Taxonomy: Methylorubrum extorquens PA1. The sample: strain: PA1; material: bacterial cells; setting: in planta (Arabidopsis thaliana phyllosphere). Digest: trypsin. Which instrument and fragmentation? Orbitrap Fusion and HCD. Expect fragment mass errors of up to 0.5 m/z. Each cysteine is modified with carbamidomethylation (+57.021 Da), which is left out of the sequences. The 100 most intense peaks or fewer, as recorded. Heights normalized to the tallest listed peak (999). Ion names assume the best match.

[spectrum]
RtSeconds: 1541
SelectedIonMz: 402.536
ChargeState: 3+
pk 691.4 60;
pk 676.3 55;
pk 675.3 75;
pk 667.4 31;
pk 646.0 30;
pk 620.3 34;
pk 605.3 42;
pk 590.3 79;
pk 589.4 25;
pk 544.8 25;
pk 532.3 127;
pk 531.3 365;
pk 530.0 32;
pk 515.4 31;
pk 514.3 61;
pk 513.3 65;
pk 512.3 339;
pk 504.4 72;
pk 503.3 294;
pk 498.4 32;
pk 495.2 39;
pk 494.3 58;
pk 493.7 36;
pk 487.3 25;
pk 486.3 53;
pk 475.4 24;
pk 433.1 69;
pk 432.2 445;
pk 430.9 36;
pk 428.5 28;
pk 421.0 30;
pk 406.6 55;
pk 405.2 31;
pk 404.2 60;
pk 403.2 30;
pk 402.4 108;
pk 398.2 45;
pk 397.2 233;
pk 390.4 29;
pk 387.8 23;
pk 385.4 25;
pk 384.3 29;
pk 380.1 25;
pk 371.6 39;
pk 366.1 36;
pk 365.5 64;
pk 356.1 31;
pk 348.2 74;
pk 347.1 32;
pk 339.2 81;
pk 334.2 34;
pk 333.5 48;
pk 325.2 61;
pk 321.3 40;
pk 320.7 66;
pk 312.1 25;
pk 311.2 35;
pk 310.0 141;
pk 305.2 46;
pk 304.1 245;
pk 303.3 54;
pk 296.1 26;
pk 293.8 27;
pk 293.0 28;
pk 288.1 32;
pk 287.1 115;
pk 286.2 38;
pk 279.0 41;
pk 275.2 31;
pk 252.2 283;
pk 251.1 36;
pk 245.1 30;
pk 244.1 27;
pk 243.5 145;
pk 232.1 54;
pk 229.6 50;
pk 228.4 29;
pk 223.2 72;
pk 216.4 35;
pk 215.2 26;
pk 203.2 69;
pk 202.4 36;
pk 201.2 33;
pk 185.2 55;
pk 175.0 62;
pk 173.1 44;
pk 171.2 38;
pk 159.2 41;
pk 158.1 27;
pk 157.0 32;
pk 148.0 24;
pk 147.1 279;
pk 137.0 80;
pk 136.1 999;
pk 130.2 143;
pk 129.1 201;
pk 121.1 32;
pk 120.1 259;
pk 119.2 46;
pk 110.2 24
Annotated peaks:
120.1  imm F
129.1  y1-H2O
136.1  imm Y
147.1  y1
287.1  b2-NH3
304.1  b2
310.0  y2
397.2  y3
398.2  y3 13C
432.2  b3
433.1  b3 13C
512.3  y4
531.3  b4
532.3  b4 13C
675.3  y5
Leading candidate: FRQVYDSYK
Probability: 99%
Chemical formula: C56H80N14O16 | Backbone bonds with an ion: 7 of 8